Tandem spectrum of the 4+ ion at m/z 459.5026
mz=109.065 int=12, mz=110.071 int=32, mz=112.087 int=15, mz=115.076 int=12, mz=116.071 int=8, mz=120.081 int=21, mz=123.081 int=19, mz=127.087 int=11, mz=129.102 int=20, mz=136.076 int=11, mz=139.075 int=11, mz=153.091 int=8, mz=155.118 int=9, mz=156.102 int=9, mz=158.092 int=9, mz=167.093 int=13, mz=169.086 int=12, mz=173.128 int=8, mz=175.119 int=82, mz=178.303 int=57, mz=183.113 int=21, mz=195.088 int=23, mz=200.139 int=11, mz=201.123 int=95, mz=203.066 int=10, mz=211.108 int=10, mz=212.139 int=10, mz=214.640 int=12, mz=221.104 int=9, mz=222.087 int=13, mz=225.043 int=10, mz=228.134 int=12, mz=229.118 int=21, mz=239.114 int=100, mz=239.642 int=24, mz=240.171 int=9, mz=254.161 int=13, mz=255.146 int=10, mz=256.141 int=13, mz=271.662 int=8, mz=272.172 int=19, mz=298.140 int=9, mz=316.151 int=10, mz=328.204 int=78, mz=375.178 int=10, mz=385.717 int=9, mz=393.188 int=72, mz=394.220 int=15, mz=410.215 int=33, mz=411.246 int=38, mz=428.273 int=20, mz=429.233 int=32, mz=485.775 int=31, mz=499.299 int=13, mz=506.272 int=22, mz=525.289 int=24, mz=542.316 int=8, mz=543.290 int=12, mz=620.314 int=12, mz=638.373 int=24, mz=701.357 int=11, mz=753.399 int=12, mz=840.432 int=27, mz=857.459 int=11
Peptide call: THK[+43.0058]INIDISDLNPRR (high)
PTMs: carbamylation on K3
Elemental formula: C77H131N27O25
Calculated mass: 1833.9809 Da
Precursor error: +0.2 ppm
Intensity explained: 69%
Assignments: y1 = 175.12, y3 = 428.27, y3++ = 214.64, y4 = 542.32, y4++ = 271.66, y5++ = 328.20, y6++ = 385.72, y7 = 857.46, y7++ = 429.23, y8++ = 485.78, y9++ = 543.29, b2 = 239.11, b3 = 410.22, y1-NH3 = 158.09, y3-NH3 = 411.25, y4-NH3 = 525.29, y5-NH3 = 638.37, y6-NH3 = 753.40, y7-NH3 = 840.43, b2-H2O = 221.10, b3-NH3 = 393.19, b4-NH3 = 506.27, b5-NH3 = 620.31, int(IS-CO) = 173.13, int(IS-H2O) = 183.11, int(IN-CO) = 200.14, int(IS) = 201.12, int(SD) = 203.07, int(IN) = 228.13, int(ID) = 229.12, int(PR) = 254.16, int(DIS-H2O) = 298.14, int(DIS) = 316.15, imm(H) = 110.07, imm(R-NH3) = 112.09

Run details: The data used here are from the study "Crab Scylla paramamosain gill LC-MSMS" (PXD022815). Source organism: Scylla paramamosain. The sample was digested using trypsin. Instrument used: Orbitrap Fusion Lumos. Fragmentation used: HCD.